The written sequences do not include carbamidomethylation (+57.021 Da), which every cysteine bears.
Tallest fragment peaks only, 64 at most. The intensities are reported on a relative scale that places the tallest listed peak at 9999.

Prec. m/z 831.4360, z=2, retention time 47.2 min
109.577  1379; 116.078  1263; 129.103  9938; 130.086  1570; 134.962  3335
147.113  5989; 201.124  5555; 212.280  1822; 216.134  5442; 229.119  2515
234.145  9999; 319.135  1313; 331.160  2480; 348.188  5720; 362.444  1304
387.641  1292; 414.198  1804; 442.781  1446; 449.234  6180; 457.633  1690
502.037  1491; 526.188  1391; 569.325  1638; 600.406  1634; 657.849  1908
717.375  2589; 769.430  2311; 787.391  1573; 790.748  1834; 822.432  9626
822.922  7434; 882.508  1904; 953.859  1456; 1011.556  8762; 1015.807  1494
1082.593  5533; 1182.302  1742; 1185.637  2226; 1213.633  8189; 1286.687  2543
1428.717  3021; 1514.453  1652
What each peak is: 147.11 is y1, 234.15 is y2, 348.19 is y3, 449.23 is y4, 717.38 is y13^2+, 229.12 is b2, 414.20 is b4, 769.43 is b7, 882.51 is b8, 1011.56 is b9, 1082.59 is b10, 1213.63 is b11, 657.85 is b12^2+, 1428.72 is b13, 129.10 is y1-H2O, 130.09 is y1-NH3, 216.13 is y2-H2O, 331.16 is y3-NH3, 201.12 is a2, 1185.64 is a11, 822.43 is p-H2O^2+, 822.92 is p-NH3^2+
Best candidate: VENAARKLEAMTNSK, 0.99
Mods: none; Chemical formula: C68H120N22O24S; Calculated monoisotopic mass: 1660.8567 Da; Backbone bonds with an ion: 10 of 14; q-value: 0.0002; Stretches of unproven order: V1-E2, N3-A4, A5-K7

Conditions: The biological source of the sample is Mus musculus. Conditions of this sample: fraction: SAX fraction pH 11. Protein digestion was performed with trypsin. MS/MS fragmentation: HCD.